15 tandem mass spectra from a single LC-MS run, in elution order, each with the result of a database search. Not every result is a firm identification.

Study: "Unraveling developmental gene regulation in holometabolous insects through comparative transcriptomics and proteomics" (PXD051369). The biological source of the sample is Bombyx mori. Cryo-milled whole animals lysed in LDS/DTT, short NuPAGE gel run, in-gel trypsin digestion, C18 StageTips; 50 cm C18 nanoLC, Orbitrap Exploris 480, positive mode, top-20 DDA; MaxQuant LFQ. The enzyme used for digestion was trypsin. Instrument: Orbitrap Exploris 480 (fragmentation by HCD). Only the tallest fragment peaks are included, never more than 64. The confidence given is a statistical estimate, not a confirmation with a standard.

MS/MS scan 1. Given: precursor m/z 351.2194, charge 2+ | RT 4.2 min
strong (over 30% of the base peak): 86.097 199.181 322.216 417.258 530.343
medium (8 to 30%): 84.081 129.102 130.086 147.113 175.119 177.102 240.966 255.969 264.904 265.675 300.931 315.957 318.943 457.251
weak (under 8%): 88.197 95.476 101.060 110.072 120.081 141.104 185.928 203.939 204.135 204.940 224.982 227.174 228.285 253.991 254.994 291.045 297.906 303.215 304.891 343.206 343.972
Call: unidentified

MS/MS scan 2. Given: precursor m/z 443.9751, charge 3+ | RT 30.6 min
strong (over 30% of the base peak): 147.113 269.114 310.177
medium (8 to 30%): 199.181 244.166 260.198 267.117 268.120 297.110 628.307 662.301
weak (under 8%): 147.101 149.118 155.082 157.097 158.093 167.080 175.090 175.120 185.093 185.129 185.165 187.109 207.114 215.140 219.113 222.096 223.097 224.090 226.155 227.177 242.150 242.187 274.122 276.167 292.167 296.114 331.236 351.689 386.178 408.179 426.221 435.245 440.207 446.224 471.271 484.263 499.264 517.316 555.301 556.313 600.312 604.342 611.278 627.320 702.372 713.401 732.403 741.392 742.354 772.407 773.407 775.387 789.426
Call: unknown

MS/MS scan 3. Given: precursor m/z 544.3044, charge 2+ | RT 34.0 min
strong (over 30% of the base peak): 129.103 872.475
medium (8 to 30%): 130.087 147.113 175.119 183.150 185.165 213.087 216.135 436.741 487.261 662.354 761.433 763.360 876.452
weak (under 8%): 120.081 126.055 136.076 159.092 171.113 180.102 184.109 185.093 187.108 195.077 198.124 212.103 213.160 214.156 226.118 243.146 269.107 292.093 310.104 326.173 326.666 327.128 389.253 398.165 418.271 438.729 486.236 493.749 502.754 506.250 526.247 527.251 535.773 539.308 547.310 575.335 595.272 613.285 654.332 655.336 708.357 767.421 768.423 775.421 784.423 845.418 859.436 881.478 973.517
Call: SKPIDEASIK (high)
Share of listed intensity explained: 43% | Order not shown by the fragments: S1-K2, I4-D5, A7-I9
Interpreted peaks:
y1: 147.113
y4: 418.271
y5: 547.310
y7: 775.421
y8: 872.475
y8^2+: 436.741
b2: 216.135
y1-H2O: 129.103
y1-NH3: 130.087
b2-H2O: 198.124
b6-H2O^2+: 326.666
internal PID: 326.173
internal PIDEAS: 613.285
Likely also present: NPDVSWNKK (2+, m/z 544.28): b2 212.103, b3 327.128, y3 389.253, y4 575.335, y6 761.433, y8 973.517

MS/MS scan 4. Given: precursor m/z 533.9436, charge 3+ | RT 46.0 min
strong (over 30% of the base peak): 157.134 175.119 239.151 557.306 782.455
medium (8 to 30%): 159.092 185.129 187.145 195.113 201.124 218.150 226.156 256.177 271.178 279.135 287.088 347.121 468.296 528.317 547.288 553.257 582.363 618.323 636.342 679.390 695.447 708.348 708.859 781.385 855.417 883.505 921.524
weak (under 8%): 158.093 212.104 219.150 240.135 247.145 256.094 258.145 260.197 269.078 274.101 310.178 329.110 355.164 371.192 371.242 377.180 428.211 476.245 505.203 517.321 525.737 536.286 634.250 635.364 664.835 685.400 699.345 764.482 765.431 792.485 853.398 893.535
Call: not identified

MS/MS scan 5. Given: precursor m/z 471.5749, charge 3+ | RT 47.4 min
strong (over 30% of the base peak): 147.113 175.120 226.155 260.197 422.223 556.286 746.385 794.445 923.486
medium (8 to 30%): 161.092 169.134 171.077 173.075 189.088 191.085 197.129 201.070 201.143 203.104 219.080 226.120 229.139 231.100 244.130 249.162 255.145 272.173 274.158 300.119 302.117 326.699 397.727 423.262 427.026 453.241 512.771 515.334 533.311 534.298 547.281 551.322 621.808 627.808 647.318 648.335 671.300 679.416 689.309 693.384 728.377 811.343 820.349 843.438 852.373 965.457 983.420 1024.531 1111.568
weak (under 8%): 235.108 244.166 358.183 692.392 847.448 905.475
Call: not identified

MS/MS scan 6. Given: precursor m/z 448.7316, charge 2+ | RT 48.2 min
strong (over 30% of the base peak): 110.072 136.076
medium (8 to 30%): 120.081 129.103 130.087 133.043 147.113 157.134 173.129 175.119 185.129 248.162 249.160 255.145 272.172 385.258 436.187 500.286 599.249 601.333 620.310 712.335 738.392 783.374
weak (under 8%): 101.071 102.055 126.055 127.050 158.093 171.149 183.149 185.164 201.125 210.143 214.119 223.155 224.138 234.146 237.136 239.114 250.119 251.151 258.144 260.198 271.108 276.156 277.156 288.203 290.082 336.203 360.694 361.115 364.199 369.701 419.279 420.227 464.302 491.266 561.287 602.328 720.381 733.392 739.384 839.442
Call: IALYC[Carbamidomethyl]EK (high)
Share of listed intensity explained: 43% | Protein's organism: Bombyx mori | Order not shown by the fragments: none
Interpreted peaks:
y1: 147.113
y2: 276.156
y3: 436.187
y4: 599.249
y5: 712.335
y6: 783.374
b2: 185.129
y1-H2O: 129.103
y1-NH3: 130.087
y2-H2O: 258.144
a2: 157.134
immonium E: 102.055
immonium C(cam): 133.043
immonium Y: 136.076
Likely also present: KVVHLVNYTHTDLPR (4+, m/z 448.75): y1 175.119, y2 272.172, y3 385.258, b4 464.302, y4 500.286, y5 601.333, y6 738.392, y7 839.442

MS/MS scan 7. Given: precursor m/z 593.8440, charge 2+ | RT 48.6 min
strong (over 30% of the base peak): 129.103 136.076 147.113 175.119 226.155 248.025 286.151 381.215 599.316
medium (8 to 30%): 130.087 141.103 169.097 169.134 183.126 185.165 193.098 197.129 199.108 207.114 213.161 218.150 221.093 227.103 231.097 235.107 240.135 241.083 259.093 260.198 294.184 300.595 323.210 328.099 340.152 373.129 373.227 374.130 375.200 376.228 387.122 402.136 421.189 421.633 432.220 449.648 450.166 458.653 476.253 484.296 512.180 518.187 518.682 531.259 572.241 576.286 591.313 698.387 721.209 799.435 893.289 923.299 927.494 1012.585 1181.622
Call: RIVDVDTQIK (high)
Share of listed intensity explained: 22% | Protein's organism: Bombyx mori | Order not shown by the fragments: R1-D4, V5-D6
Interpreted peaks:
y1: 147.113
y2: 260.198
b4: 484.296
b6: 698.387
b7: 799.435
b8: 927.494
y1-H2O: 129.103
y1-NH3: 130.087

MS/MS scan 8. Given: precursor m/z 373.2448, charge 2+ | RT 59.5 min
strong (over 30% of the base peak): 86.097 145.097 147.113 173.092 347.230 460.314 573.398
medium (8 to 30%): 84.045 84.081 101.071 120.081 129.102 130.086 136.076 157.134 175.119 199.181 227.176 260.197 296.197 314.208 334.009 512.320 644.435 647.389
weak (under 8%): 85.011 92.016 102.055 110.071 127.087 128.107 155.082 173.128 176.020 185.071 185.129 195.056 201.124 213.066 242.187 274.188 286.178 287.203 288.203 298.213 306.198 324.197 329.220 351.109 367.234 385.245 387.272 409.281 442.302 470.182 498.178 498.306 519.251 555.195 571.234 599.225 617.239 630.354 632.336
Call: TAILSIK (moderate); else TALLSLK (very low)
These differ only by I and L, which have the same mass.
Interpreted peaks, assuming the first:
y1: 147.113
y2: 260.197
y3: 347.230
y4: 460.314
y5: 573.398
y5^2+: 287.203
y6: 644.435
b2: 173.092
b3: 286.178
y1-H2O: 129.102
y1-NH3: 130.086
y2-H2O: 242.187
y3-H2O: 329.220
y4-H2O: 442.302
y6-NH3^2+: 314.208
b2-H2O: 155.082
a2: 145.097
internal AI-CO: 157.134
internal LS-CO: 173.128
internal AI: 185.129
internal IL-CO: 199.181
internal LS: 201.124
internal IL: 227.176
internal AIL: 298.213
internal AILS: 385.245
immonium K-NH3: 84.081
immonium L/I: 86.097

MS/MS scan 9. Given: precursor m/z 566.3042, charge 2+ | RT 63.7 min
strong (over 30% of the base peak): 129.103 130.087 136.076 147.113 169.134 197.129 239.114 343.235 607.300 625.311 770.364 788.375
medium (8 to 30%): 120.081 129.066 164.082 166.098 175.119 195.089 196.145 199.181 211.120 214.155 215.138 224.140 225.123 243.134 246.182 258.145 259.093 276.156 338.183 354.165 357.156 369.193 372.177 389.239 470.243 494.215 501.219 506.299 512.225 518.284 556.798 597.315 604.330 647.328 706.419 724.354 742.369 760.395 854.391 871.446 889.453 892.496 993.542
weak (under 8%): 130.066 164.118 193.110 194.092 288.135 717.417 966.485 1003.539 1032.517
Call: none found

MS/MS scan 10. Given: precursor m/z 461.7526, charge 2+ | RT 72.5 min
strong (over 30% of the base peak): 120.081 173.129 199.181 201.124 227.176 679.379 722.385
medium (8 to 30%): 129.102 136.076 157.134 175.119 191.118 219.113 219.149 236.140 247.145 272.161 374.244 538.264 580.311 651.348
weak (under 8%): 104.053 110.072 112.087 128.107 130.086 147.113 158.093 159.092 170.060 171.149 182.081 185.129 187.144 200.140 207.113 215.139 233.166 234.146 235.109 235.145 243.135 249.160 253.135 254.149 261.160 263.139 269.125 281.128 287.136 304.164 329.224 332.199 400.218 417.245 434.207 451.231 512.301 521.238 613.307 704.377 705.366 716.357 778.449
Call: SLALSFER (high)
Share of listed intensity explained: 54% | Order not shown by the fragments: S1-L2
Interpreted peaks:
y1: 175.119
y2: 304.164
y3: 451.231
y4: 538.264
y5: 651.348
y6: 722.385
b2: 201.124
b3: 272.161
y1-NH3: 158.093
y2-NH3: 287.136
y3-NH3: 434.207
y4-NH3: 521.238
y6-H2O: 704.377
b3-H2O: 254.149
a2: 173.129
internal LA-CO: 157.134
internal LA: 185.129
internal SF-CO: 207.113
internal SF: 235.109
immonium R-NH3: 112.087
immonium F: 120.081

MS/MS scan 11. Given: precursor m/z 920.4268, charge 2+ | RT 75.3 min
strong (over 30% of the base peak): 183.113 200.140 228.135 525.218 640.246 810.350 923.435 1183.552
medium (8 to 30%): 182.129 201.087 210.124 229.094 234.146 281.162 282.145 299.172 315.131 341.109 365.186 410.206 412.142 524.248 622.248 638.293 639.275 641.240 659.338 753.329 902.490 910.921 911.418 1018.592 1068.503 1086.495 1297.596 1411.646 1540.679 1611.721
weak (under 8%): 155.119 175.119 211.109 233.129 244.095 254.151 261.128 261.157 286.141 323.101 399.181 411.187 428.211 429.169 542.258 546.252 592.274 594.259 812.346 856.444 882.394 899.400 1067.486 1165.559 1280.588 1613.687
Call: unassigned

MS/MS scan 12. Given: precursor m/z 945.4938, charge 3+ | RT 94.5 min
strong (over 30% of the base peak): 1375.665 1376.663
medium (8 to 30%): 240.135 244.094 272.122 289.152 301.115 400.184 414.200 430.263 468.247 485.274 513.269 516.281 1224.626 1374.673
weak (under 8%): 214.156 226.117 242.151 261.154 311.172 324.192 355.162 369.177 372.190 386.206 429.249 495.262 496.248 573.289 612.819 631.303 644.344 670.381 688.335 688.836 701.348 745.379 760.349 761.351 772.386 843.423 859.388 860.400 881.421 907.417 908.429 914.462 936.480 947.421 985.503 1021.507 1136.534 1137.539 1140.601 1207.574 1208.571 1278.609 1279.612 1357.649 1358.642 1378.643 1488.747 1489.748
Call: no peptide assigned
Several fragments fit a peptide of similar m/z: VGDQLPAADLFEDSPANK (2+, m/z 943.96): y2 261.154, b3 272.122, b4 400.184, y4 429.249, b5 513.269, y5 516.281, y6 631.303, y7 760.349, y8 907.417

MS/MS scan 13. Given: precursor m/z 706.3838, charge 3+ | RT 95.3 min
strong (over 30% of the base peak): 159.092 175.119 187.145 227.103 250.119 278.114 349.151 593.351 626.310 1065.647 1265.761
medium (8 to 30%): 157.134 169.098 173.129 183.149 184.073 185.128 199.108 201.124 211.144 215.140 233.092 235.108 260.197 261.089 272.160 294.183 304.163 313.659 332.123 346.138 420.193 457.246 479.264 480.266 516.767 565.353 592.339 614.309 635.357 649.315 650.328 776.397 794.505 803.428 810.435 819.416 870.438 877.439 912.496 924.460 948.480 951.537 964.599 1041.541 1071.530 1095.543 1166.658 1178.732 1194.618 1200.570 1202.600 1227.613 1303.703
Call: NYAAVNSMSLTGINAHVLLK isolated at M+1 (high)
Share of listed intensity explained: 30% | Order not shown by the fragments: N1-Y2, V5-M8, G12-V17, L19-K20
Interpreted peaks:
y2: 260.197
y3^2+: 187.145
y9: 964.599
y10: 1065.647
y11: 1178.732
y12: 1265.761
b2: 278.114
b3: 349.151
b4: 420.193
b2-NH3: 261.089
b3-NH3: 332.123
a2: 250.119
internal LTG: 272.160

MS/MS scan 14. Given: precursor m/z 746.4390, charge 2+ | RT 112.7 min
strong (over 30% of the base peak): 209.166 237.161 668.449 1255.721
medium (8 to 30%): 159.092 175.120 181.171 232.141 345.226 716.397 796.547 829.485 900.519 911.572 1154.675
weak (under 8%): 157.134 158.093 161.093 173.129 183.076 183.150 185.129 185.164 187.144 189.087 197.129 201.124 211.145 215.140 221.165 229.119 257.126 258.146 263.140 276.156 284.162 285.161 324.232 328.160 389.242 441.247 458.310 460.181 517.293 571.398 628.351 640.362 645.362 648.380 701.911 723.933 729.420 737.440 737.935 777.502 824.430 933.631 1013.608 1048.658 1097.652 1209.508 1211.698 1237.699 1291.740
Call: unidentified

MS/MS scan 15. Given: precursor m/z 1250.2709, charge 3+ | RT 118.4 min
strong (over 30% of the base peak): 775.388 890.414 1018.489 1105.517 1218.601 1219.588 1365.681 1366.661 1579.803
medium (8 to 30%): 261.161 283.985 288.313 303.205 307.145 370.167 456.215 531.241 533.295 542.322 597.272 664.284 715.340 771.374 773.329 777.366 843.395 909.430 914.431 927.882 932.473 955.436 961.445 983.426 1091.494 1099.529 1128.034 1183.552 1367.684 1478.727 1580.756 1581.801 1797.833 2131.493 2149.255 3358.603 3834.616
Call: unknown